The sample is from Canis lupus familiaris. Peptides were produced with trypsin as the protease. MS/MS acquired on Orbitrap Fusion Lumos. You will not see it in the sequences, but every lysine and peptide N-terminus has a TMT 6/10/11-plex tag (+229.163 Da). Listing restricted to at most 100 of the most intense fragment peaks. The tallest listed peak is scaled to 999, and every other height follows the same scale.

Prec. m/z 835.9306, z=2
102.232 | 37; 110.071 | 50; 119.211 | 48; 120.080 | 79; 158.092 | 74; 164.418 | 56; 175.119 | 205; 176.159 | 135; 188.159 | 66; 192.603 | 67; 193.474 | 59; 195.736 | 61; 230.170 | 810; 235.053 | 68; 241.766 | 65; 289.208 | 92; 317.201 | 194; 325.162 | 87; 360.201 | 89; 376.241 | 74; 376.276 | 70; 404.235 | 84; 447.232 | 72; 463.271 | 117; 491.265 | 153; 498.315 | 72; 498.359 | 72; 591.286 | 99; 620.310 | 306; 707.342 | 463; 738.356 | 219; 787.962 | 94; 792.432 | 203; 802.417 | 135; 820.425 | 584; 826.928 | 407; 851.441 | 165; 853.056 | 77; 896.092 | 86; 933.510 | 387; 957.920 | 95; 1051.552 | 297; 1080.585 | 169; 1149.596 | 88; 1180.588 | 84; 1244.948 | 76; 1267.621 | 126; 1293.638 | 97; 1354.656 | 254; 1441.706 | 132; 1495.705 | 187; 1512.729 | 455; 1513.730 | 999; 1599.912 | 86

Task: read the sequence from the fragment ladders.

Neutral precursor mass: 1669.847 Da, from m/z 835.9306 at charge 2+.

y ions read from the C-terminal end; the starting point is water plus a proton (19.018):
y1 175.119: +156.101 = R
y3 360.201: +185.082 = a gap (could be A + N, or G + Q, in either order)
y4 447.232: +87.031 = S
y6 591.286: +144.054 = a gap (could be G + S, in either order)
y7 738.356: +147.070 = F
y8 851.441: +113.085 = L/I
y10 1051.552: +200.111 = a gap (could be L/I + S, or T + V, in either order)
y11 1180.588: +129.036 = E
y12 1267.621: +87.033 = S
y13 1354.656: +87.035 = S
Spacing between the final y ion and MH+: 316.20 = S with the terminal +229.16

Start at 1.007 (a proton) and follow the b series from the N-terminus:
b1 317.201: +316.194 = S with the terminal +229.16
b2 404.235: +87.034 = S
b3 491.265: +87.030 = S
b4 620.310: +129.045 = E
b5 707.342: +87.032 = S
b6 820.425: +113.083 = L/I
b7 933.510: +113.085 = L/I
b8 1080.585: +147.075 = F

So far the sequence reads SSSESLLF<gap 144.054>S<gap 185.082>R, with masses in place of the unread parts. Each L may be isoleucine.

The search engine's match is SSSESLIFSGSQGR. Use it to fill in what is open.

144.054 Da is SG, whose residues add up to 144.053.
185.082 Da is QG, whose residues add up to 185.080.
Total: 1669.847 Da calculated, 1669.847 Da from the precursor.

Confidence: 0.99
Explained peaks: 120.080 (F immonium), 158.092 (y1-NH3+), 175.119 (y1+), 230.170 (cleaved tag), 289.208 (a1+), 317.201 (b1+), 360.201 (y3+), 376.241 (a2+), 404.235 (b2+), 447.232 (y4+), 463.271 (a3+), 491.265 (b3+), 591.286 (y6+), 620.310 (b4+), 707.342 (b5+), 738.356 (y7+), 792.432 (a6+), 802.417 (b6-H2O+), 820.425 (b6+), 826.928 (precursor-H2O++), 851.441 (y8+), 933.510 (b7+), 1051.552 (y10+), 1080.585 (b8+), 1149.596 (b9-H2O+), 1180.588 (y11+), 1267.621 (y12+), 1293.638 (b11-H2O+), 1354.656 (y13+)